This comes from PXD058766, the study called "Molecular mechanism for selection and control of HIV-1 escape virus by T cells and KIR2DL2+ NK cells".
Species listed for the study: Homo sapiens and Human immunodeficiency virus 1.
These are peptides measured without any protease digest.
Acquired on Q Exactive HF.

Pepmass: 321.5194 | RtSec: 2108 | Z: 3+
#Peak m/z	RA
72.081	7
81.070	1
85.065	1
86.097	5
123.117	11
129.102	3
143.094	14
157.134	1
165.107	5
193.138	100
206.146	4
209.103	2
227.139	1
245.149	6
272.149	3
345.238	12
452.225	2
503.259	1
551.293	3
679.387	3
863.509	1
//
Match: LAHLTGHTL
Estimated confidence: low, 60%
Also possible: other - low, 40%
Fragment assignments:
- 86.097: immonium L/I
- 157.134: a(2)